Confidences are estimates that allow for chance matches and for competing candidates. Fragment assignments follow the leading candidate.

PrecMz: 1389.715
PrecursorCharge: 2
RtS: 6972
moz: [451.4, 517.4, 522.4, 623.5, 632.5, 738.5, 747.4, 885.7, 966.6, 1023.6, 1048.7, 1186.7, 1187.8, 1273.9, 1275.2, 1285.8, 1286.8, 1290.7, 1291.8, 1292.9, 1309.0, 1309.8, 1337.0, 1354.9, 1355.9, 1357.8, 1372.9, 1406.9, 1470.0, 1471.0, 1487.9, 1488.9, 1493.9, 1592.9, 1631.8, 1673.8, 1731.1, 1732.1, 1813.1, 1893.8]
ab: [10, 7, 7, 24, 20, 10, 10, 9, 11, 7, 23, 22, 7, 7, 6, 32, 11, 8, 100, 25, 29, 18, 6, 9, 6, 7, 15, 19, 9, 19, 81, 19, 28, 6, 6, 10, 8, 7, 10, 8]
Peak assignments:
451.4,y1
522.4,y2
623.5,y3
738.5,y4
885.7,y5
1048.7,y6
1291.8,y9
1406.9,y10
1493.9,y11
747.4,y11(2+)
1592.9,y12
1813.1,y14
517.4,b2
632.5,b3
966.6,b6
1023.6,b7
1186.7,b8
1285.8,b9
1372.9,b10
1487.9,b11
1631.8,b13
1731.1,b14
1893.8,b15
1273.9,y9-H2O
1354.9,b10-H2O
1470.0,b11-H2O
1187.8,b8 M+1
1286.8,b9 M+1
1292.9,y9 M+1
1355.9,b10-H2O M+1
1488.9,b11 M+1
1732.1,b14 M+1
Ranking:
1) (+304.21)-IVDNGYGYVSN(+0.98)GSVYFDTAK(+304.21): 99%
Calculated mass: 2777.4045 Da; Protein match: Cysteine--tRNA ligase, cytoplasmic (CARS1, P49589); Organism: Homo sapiens; Precursor neutral mass: 2777.415 Da; Order not shown by the fragments: I1-V2, N4-Y6, G12-S13

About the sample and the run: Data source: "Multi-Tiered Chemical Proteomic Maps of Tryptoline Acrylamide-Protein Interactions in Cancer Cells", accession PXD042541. Sampled organism(s): Homo sapiens. Sample conditions: strain: Ramos; material: cells. Digestion: trypsin. Fragmentation = CID. Fragment tolerance: 0.5 m/z.